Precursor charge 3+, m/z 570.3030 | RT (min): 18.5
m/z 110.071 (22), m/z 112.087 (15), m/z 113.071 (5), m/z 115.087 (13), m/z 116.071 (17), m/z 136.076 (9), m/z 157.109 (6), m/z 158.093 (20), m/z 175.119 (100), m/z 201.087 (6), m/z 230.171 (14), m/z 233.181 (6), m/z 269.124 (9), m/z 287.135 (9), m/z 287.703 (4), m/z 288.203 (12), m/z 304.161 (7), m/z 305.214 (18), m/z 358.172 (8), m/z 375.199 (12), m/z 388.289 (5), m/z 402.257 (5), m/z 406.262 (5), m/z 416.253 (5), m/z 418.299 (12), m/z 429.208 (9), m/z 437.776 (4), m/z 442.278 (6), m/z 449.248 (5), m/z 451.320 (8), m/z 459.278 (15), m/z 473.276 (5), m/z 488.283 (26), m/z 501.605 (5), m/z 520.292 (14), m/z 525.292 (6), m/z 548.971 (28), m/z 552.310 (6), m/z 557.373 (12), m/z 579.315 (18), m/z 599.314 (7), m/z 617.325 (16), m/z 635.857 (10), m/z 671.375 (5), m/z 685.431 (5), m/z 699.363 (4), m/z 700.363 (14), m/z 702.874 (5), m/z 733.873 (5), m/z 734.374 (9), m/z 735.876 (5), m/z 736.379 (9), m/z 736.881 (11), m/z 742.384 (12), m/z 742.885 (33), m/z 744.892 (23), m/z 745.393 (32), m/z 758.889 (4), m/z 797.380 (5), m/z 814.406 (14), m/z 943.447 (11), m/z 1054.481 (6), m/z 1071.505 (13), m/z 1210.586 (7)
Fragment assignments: 175.119 y1+; 304.161 y2+; 375.199 y3+; 488.283 y4+; 617.325 y5+; 418.299 b1+; 287.703 b2++; 416.253 b4++; 473.276 b5++; 157.109 y1-H2O+; 158.093 y1-NH3+; 287.135 y2-NH3+; 358.172 y3-NH3+; 599.314 y5-H2O+; 700.363 y6-CH4SO+; 814.406 y7-CH4SO+; 943.447 y8-CH4SO+; 1071.505 y9-CH4SO+; 557.373 b2-NH3+; 685.431 b3-NH3+; 758.889 b10-H2O++; 548.971 precursor-CH4SO+++; 112.087 imm R-NH3; 305.214 tag ion
Putative peptide: [+304.2071]-LRQENM[+15.9949]ELAER, probability 0.99
Modifications: a TMTpro tag on the N-terminus and oxidation on M6
Formula: C64[13C]7H122N20[15N]2O24S
Mass error: -1.6 ppm
Explained intensity: 48%
Cleavages seen: 9 of 10
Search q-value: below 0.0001
Source protein: Alpha-taxilin (TXLNA, P40222)
Neutral mass: 1707.887 Da
Order not shown by the fragments: Q3-E4

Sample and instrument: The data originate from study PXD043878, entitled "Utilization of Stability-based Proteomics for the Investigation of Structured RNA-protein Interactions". The sample under study is from Homo sapiens. Sample details: strain: LNCaP; material: nuclear lysate. Proteolysis: trypsin. Spectra from Orbitrap Exploris 480, fragmentation method HCD.